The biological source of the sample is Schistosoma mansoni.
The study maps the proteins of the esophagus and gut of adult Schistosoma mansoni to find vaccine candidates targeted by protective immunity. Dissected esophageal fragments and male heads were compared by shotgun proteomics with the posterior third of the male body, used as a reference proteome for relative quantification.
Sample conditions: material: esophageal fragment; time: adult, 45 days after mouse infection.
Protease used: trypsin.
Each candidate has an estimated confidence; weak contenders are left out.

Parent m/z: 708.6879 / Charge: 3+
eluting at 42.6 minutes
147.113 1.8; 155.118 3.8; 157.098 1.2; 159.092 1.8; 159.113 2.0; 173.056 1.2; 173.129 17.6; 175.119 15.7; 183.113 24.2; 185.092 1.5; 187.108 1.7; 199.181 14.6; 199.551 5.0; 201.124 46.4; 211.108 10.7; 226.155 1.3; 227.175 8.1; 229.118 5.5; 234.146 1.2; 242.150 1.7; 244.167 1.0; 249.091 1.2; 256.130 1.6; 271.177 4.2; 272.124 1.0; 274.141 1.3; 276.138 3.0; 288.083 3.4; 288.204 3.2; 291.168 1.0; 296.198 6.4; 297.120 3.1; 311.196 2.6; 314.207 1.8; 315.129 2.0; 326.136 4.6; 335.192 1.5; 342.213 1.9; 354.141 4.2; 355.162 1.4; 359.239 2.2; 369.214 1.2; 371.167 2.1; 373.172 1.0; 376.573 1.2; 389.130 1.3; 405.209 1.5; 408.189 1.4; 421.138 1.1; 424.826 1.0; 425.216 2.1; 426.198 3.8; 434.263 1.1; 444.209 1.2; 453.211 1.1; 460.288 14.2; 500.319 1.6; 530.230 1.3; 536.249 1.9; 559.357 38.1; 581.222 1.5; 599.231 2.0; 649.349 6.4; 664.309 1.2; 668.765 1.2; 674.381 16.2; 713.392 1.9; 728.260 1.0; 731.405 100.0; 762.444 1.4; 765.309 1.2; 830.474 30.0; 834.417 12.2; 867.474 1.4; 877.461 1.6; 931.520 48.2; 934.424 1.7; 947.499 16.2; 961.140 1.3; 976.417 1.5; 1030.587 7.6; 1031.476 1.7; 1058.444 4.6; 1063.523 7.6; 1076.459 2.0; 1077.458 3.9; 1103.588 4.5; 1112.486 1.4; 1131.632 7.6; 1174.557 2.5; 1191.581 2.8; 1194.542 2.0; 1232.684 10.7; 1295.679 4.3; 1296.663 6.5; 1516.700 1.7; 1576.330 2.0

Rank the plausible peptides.
EVDGDTM[Oxidation]KTTVTVGDVTAIR
Probability correct: 0.99
Next best: n/a

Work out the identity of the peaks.
int(VG) = 157.098 | int(DG) = 173.056 | y1 = 175.119 | a2 = 201.124 | b2-H2O = 211.108 | b2 = 229.118 | int(TM[Oxidation]) = 249.091 | y2-NH3 = 271.177 | int(VDG) = 272.124 | int(M[Oxidation]K) = 276.138 | int(DGD) = 288.083 | y2 = 288.204 | b3-H2O = 326.136 | y3-NH3 = 342.213 | y3 = 359.239 | int(TVGD) = 373.172 | int(DGDT) = 389.130 | int(GDTM[Oxidation]) = 421.138 | y4 = 460.288 | y5 = 559.357 | b6-H2O = 599.231 | y6 = 674.381 | y7-H2O = 713.392 | y7 = 731.405 | y8 = 830.474 | y9 = 931.520 | y10 = 1030.587 | b10-H2O = 1076.459 | y11 = 1131.632 | y12 = 1232.684
Apparently also in the isolation window: EGQGVIGLQMGSNK/2 at m/z 709.36, with y1 = 147.113 | b3 = 315.129 | y4 = 405.209 | y5 = 536.249 | y6 = 664.309 | y8 = 834.417 | y9 = 947.499 | y11 = 1103.588